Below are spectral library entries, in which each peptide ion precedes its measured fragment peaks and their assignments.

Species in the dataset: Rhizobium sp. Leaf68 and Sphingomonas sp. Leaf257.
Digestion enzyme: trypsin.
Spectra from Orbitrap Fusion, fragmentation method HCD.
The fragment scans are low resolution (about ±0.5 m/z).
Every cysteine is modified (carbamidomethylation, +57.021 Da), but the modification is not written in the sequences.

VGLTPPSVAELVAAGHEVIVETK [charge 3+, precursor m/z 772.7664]
649.66:100 "y_19(3+)", 973.79:77 "y_19(2+)", 925.25:16 "y_18(2+)", 974.65:16, 371.20:12 "b_4", 679.58:12, 617.33:10 "y_18(3+)", 630.05:10,
353.23:10 "b_4-H2O", 270.15:9 "b_3", 850.21:9, 248.14:9 "y_2", 272.15:7, 736.15:7, 254.16:6, 876.75:6,
215.18:6, 785.60:5, 1024.28:5 "y_20(2+)", 171.13:5, 476.30:4 "y_4", 766.86:4, 1011.60:4 "y_9", 157.05:4 "b_2",
926.07:4, 783.57:4 "y_15(2+)", 683.29:3, 714.96:3, 225.14:3, 793.49:3, 767.48:3, 694.37:3,
851.03:3, 643.53:3, 565.41:3 "b_6", 1082.65:3 "y_10", 964.76:3, 589.44:3 "y_5", 326.24:3, 213.10:3,
129.17:3, 258.12:3, 817.47:3 "y_7", 688.48:3 "y_6", 343.24:3 "a_4", 197.13:3, 381.24:3, 506.39:2,
581.28:2, 677.30:2, 359.12:2 "y_3-H2O", 377.22:2 "y_3", 477.60:2, 736.97:2, 325.23:2, 1012.53:2 "y_9 iso1",
734.18:2, 187.13:2, 864.61:2 "b_18(2+)", 354.27:2 "b_4-H2O iso1", 1153.61:2 "y_11", 199.16:2, 954.63:2 "y_8", 452.25:2
Probability correct: 0.99

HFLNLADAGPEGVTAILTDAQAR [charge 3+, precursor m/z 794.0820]
661.37:100 "y_6", 774.45:83 "y_7", 939.53:45 "b_9", 560.33:44 "y_5", 887.55:44 "y_8", 445.29:41 "y_4", 703.08:36 "b_14-H2O(2+)", 284.16:31,
882.50:28 "b_8", 1059.61:27 "y_10", 662.29:26 "y_6 iso1", 775.46:26 "y_7 iso1", 940.49:22 "b_9 iso1", 227.14:22, 612.38:21, 738.61:21 "b_15-H2O(2+)",
958.57:21 "y_9", 611.76:21 "b_12(2+)", 696.42:20 "b_6", 712.09:19 "b_14(2+)", 811.43:18 "b_7", 888.55:15 "y_8 iso1", 625.43:14 "b_5", 285.12:14,
583.31:13 "b_11(2+)", 883.50:11 "b_8 iso1", 246.19:10 "y_2", 175.12:10 "y_1", 1060.56:10 "y_10 iso1", 959.56:10 "y_9 iso1", 697.42:9 "b_6 iso1", 470.34:9 "b_9(2+)",
626.41:9, 240.15:9, 466.27:9, 286.20:8, 561.30:8 "y_5 iso1", 341.17:8, 812.41:8 "b_7 iso1", 355.19:8,
374.28:8 "y_3", 574.47:8 "b_11-H2O(2+)", 199.13:8, 694.41:8, 603.40:7, 523.22:7, 412.26:7, 512.33:7 "b_4",
724.49:7, 446.24:6 "y_4 iso1", 739.51:6, 602.67:6, 597.47:6 "a_5", 173.09:6, 921.35:6, 713.13:6,
922.44:6, 729.63:6, 129.09:6, 747.57:6 "b_15(2+)", 258.15:6, 647.51:6, 756.47:6 "y_7-H2O", 721.66:6 "y_14(2+)"
Probability correct: 0.99